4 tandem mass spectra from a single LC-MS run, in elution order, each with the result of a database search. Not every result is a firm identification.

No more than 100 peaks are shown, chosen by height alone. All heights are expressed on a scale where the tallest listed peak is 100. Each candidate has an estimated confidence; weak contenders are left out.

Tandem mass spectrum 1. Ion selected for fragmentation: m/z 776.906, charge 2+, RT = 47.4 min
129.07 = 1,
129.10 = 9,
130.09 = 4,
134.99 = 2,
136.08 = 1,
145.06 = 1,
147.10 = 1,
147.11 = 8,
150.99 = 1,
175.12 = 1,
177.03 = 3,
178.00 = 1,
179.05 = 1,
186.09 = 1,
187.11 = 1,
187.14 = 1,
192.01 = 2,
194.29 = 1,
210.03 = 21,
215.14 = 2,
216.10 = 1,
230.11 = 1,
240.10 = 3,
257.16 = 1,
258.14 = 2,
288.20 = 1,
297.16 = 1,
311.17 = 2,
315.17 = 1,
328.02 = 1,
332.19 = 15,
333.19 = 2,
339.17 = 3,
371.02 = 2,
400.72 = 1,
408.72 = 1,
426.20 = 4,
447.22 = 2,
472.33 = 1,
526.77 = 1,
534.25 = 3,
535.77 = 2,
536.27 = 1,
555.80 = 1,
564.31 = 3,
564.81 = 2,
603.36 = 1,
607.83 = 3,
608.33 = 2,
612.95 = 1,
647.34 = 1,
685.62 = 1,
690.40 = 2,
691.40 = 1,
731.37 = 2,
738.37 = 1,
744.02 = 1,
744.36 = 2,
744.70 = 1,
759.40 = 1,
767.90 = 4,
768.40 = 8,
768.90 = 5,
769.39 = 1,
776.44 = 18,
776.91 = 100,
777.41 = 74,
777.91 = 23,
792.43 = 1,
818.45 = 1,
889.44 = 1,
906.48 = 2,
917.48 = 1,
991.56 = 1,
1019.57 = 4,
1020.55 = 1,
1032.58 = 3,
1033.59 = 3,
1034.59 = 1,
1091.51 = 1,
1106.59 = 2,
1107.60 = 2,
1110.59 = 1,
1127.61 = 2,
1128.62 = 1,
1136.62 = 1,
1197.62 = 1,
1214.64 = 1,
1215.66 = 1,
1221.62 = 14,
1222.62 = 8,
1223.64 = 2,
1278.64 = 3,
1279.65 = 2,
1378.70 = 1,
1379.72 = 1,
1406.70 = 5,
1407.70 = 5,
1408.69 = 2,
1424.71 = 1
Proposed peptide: (pyro)-QQVSPIRNLSDGQK 99%
Elemental formula: C65H109N21O23 | Species: Homo sapiens
Matched peaks:
147.11 y1
332.19 y3
447.22 y4
534.25 y5
647.34 y6
917.48 y8
1127.61 y10
564.31 y10++
1214.64 y11
607.83 y11++
240.10 b2
339.17 b3
426.20 b4
792.43 b7
906.48 b8
1019.57 b9
1106.59 b10
1221.62 b11
1278.64 b12
1406.70 b13
129.10 y1-H2O
130.09 y1-NH3
257.16 y2-H2O
258.14 y2-NH3
315.17 y3-NH3
1110.59 y10-NH3
555.80 y10-NH3++
1197.62 y11-NH3
311.17 a3
991.56 a9
1378.70 a13
767.90 precursor-H2O++
768.40 precursor-NH3++
776.91 precursor++
186.09 int GQ
187.11 int VS
333.19 y3 M+1
564.81 y10++ M+1
608.33 y11++ M+1
768.90 precursor-NH3++ M+1
769.39 precursor-NH3++ M+2
777.41 precursor++ M+1
777.91 precursor++ M+2
1107.60 b10 M+1
1128.62 y10 M+1
1222.62 b11 M+1
1279.65 b12 M+1
1407.70 b13 M+1
1408.69 b13 M+2

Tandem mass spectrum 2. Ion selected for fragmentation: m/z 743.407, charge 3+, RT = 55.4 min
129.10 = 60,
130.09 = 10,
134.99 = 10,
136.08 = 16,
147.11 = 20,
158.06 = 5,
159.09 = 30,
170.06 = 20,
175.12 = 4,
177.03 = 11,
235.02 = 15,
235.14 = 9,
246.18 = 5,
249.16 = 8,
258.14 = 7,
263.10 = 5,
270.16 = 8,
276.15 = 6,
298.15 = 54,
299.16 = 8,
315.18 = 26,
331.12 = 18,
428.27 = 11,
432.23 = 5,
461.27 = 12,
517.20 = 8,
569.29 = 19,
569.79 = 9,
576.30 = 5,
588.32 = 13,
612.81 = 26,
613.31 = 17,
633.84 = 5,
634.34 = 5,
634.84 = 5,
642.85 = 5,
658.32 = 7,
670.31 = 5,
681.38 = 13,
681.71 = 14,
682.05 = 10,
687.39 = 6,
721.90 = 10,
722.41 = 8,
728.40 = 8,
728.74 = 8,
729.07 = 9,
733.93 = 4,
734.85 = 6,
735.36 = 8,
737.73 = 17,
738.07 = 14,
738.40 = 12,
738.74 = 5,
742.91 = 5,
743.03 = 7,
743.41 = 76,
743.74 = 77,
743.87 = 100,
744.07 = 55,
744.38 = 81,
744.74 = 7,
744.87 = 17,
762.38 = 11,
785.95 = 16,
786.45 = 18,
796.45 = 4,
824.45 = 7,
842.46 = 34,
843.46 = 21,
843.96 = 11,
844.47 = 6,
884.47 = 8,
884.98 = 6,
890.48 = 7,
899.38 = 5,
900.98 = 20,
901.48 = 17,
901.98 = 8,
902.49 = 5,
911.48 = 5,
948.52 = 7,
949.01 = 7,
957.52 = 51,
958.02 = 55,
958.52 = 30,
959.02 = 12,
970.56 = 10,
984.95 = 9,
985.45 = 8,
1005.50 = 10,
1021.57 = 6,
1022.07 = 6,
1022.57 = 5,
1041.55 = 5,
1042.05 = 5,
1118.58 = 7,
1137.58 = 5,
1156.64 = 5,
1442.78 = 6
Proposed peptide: WKIDDKPVKIDKWDGSAVK 99%
Elemental formula: C103H162N26O29 | Species: Homo sapiens
Matched peaks:
147.11 y1
246.18 y2
461.27 y5
576.30 y6
762.38 y7
890.48 y8
1005.50 y9
1118.58 y10
1442.78 y13
721.90 y13++
785.95 y14++
900.98 y16++
957.52 y17++
1021.57 y18++
681.38 y18+++
315.18 b2
428.27 b3
658.32 b5
733.93 b12++
884.47 b14++
1041.55 b18++
129.10 y1-H2O
130.09 y1-NH3
948.52 y17-H2O++
298.15 b2-NH3
737.73 precursor-NH3+++
743.41 precursor+++
258.14 int SAV
331.12 int DGSA
159.09 Imm-W
299.16 b2-NH3 M+1
681.71 y18+++ M+1
682.05 y18+++ M+2
722.41 y13++ M+1
738.07 precursor-NH3+++ M+1
738.40 precursor-NH3+++ M+2
738.74 precursor-NH3+++ M+3
743.74 precursor+++ M+1
744.07 precursor+++ M+2
786.45 y14++ M+1
901.48 y16++ M+1
901.98 y16++ M+2
902.49 y16++ M+3
958.02 y17++ M+1
958.52 y17++ M+2
959.02 y17++ M+3
1022.07 y18++ M+1
1022.57 y18++ M+2
1042.05 b18++ M+1

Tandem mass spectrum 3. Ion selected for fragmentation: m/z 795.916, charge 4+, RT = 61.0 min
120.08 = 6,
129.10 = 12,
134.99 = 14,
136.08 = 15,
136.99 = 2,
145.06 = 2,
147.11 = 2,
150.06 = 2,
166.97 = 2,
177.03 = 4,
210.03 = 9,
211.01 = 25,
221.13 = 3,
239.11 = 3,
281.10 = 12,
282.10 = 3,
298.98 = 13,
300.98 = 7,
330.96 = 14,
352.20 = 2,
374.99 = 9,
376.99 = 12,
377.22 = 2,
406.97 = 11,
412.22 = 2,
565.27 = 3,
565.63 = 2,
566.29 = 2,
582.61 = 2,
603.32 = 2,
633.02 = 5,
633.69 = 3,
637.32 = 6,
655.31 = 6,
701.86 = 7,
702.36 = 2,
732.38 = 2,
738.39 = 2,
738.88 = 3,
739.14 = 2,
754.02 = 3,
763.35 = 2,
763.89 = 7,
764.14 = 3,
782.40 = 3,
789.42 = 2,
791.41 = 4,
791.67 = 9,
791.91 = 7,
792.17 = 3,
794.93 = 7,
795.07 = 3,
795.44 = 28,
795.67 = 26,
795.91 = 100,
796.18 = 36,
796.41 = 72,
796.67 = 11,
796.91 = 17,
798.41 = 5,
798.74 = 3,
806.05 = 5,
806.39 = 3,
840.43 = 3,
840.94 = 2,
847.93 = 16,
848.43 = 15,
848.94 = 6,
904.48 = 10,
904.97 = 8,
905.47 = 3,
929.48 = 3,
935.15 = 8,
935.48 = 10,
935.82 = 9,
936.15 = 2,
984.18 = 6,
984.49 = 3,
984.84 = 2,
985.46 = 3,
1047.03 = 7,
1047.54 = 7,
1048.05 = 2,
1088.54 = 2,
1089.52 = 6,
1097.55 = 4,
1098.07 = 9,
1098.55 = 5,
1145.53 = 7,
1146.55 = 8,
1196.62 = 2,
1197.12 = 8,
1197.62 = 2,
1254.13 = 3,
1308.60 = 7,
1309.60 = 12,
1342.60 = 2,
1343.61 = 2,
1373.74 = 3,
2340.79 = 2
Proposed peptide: KTFPTVNPTTGEVIGHVAEGDRADVDRAVK via the M+1 peak 80%; KTFPTVN(deam)PTTGEVIGHVAEGDRADVDRAVK 10%
Species: Homo sapiens
Matched peaks (best match):
147.11 y1
847.93 y16++
565.63 y16+++
904.48 y17++
603.32 y17+++
1047.03 y20++
1097.55 y21++
1196.62 y23++
935.15 y27+++
984.18 y28+++
377.22 b3
637.32 b12++
840.43 b16++
129.10 y1-H2O
1088.54 y21-H2O++
791.41 precursor-NH3++++
120.08 Imm-F
791.67 precursor-NH3++++ M+1
791.91 precursor-NH3++++ M+2
840.94 b16++ M+1
848.43 y16++ M+1
904.97 y17++ M+1
905.47 y17++ M+2
935.48 y27+++ M+1
935.82 y27+++ M+2
936.15 y27+++ M+3
1047.54 y20++ M+1
1048.05 y20++ M+2
1197.12 y23++ M+1
1197.62 y23++ M+2

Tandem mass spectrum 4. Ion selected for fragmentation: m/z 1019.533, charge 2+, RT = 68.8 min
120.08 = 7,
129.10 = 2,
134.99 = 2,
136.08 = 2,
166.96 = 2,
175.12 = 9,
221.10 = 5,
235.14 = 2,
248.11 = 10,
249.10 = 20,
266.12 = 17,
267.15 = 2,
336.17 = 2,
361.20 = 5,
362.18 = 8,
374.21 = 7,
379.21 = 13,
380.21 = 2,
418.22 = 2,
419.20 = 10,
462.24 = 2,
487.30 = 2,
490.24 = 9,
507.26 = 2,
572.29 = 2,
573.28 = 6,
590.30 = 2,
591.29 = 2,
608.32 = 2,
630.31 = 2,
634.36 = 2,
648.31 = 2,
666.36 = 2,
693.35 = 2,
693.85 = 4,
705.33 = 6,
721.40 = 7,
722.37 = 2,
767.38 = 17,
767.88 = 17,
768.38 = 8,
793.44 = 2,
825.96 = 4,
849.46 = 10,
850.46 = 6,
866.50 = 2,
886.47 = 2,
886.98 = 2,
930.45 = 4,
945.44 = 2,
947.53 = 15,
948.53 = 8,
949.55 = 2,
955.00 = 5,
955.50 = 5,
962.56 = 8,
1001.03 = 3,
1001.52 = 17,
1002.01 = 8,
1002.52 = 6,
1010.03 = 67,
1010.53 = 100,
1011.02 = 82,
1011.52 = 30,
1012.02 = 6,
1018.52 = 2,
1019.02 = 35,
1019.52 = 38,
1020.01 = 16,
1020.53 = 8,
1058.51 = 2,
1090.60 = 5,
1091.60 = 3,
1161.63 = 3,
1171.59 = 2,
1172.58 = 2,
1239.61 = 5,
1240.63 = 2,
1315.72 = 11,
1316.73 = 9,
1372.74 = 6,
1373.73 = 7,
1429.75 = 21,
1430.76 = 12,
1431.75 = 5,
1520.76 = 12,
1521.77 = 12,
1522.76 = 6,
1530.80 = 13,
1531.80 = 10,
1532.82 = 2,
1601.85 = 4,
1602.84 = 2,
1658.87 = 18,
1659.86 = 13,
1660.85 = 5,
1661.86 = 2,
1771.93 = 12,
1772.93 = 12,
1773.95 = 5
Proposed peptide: QHLGATGGPGAQLGASFLQAR via the M+1 peak 90%
Elemental formula: C88H141N29O27 | Species: Homo sapiens
Matched peaks:
175.12 y1
374.21 y3
487.30 y4
634.36 y5
721.40 y6
849.46 y8
962.56 y9
1090.60 y10
1161.63 y11
1315.72 y13
1372.74 y14
1429.75 y15
1530.80 y16
1601.85 y17
1658.87 y18
1771.93 y19
886.47 y19++
955.00 y20++
266.12 b2
379.21 b3
507.26 b5
608.32 b6
722.37 b8
248.11 b2-H2O
249.10 b2-NH3
361.20 b3-H2O
362.18 b3-NH3
418.22 b4-H2O
419.20 b4-NH3
490.24 b5-NH3
590.30 b6-H2O
591.29 b6-NH3
648.31 b7-NH3
705.33 b8-NH3
930.45 b11-NH3
1058.51 b12-NH3
1171.59 b13-NH3
693.35 b16-H2O++
693.85 b16-NH3++
767.38 b17-NH3++
1010.03 precursor-H2O++
1010.53 precursor-NH3++
120.08 Imm-F
380.21 b3 M+1
767.88 b17-NH3++ M+1
850.46 y8 M+1
886.98 y19++ M+1
955.50 y20++ M+1
1011.02 precursor-NH3++ M+1
1011.52 precursor-NH3++ M+2
1012.02 precursor-NH3++ M+3
1091.60 y10 M+1
1316.73 y13 M+1
1373.73 y14 M+1
1430.76 y15 M+1
1431.75 y15 M+2
1531.80 y16 M+1
1532.82 y16 M+2
1602.84 y17 M+1
1659.86 y18 M+1
1660.85 y18 M+2
1661.86 y18 M+3
1772.93 y19 M+1

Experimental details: Organism of origin: Homo sapiens. Conditions of this sample: strain: HEK293; material: cells; method: affinity purification LC-MS/MS, Q Exactive. Protein cleavage by trypsin. The technique used to fragment the peptides was HCD.